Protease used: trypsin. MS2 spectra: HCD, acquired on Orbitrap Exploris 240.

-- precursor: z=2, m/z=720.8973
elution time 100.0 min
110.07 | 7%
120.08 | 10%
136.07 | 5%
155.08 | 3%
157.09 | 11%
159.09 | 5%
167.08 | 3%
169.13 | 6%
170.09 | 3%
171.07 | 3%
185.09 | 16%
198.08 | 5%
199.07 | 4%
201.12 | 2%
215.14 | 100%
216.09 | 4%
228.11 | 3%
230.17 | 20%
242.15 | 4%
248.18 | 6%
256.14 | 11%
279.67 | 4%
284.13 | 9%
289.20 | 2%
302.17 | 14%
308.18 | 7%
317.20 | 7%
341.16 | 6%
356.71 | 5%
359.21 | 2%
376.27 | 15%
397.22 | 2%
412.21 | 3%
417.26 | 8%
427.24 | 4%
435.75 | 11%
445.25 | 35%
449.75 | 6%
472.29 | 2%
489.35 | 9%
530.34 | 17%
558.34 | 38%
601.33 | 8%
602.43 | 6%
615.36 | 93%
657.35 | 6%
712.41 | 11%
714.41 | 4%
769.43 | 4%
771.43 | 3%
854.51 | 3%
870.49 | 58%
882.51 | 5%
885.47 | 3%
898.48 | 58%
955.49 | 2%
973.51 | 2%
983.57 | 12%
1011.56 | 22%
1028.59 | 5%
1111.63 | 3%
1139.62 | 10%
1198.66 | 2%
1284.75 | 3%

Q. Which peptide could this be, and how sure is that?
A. [TMT6plex]-SQLGPWLQSPV
Estimated confidence: 0.99

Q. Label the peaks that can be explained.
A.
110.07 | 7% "none"
120.08 | 10% "none"
136.07 | 5% "none"
155.08 | 3% "int(GP)"
157.09 | 11% "int(SP-CO)"
159.09 | 5% "W immonium"
167.08 | 3% "int(SP-H2O)"
169.13 | 6% "none"
170.09 | 3% "none"
171.07 | 3% "none"
185.09 | 16% "int(SP)"
198.08 | 5% "int(QS-H2O)"
199.07 | 4% "none"
201.12 | 2% "none"
215.14 | 100% "y2+"
216.09 | 4% "int(QS)"
228.11 | 3% "none"
230.17 | 20% "cleaved tag"
242.15 | 4% "int(QL)"
248.18 | 6% "none"
256.14 | 11% "int(PW-CO)"
279.67 | 4% "none"
284.13 | 9% "int(PW)"
289.20 | 2% "a1+"
302.17 | 14% "y3+"
308.18 | 7% "none"
317.20 | 7% "b1+"
341.16 | 6% "int(GPW)"
356.71 | 5% "none"
359.21 | 2% "none"
376.27 | 15% "none"
397.22 | 2% "int(PWL)"
412.21 | 3% "y4-H2O+"
417.26 | 8% "a2+"
427.24 | 4% "b2-H2O+"
435.75 | 11% "none"
445.25 | 35% "b2+"
449.75 | 6% "none"
472.29 | 2% "none"
489.35 | 9% "none"
530.34 | 17% "a3+"
558.34 | 38% "b3+"
601.33 | 8% "none"
602.43 | 6% "none"
615.36 | 93% "b4+"
657.35 | 6% "none"
712.41 | 11% "b5+"
714.41 | 4% "none"
769.43 | 4% "none"
771.43 | 3% "none"
854.51 | 3% "none"
870.49 | 58% "a6+"
882.51 | 5% "none"
885.47 | 3% "none"
898.48 | 58% "b6+"
955.49 | 2% "none"
973.51 | 2% "none"
983.57 | 12% "a7+"
1011.56 | 22% "b7+"
1028.59 | 5% "none"
1111.63 | 3% "a8+"
1139.62 | 10% "b8+"
1198.66 | 2% "none"
1284.75 | 3% "none"

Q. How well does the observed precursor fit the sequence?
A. The theoretical value, m/z 720.9061, yields a relative error of -12.1 ppm.

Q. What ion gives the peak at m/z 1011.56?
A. m/z 1011.56 = b7+; the first 7 residues (SQLGPWL), charge 1+.